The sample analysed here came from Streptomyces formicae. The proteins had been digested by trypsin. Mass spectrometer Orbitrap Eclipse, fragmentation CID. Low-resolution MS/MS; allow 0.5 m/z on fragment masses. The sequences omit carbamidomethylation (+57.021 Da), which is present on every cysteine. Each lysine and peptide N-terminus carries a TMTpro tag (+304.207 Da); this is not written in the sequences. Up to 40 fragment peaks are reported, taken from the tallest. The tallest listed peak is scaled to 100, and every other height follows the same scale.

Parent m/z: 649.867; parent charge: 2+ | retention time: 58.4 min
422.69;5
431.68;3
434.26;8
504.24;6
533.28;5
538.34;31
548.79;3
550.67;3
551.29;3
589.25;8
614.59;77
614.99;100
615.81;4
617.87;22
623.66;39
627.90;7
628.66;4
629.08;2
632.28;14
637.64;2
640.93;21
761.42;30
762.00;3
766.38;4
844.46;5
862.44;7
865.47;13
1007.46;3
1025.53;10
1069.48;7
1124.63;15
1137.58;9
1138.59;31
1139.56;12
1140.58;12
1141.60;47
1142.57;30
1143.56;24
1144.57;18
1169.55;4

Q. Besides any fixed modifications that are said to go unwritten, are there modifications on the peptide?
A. Modifications to report: none.

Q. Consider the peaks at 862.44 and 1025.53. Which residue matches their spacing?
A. The gap amounts to 163.09; the matching residue is tyrosine (Y) at residue mass 163.06.

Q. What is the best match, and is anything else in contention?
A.
1. EVVETYVR | 0.99

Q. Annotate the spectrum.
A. b1 at 434.26 | b2 at 533.28 | y4 at 538.34 | b3 at 632.28 | prec-H2O 2+ at 640.93 | b4 at 761.42 | y6 at 766.38 | b5-H2O at 844.46 | b5 at 862.44 | y7 at 865.47 | b6-H2O at 1007.46 | b6 at 1025.53 | b7 at 1124.63

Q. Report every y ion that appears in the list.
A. y4, y6 and y7.

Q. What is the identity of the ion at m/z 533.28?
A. What appears at m/z 533.28 is b2, namely the first 2 residues (EV), charge 1+.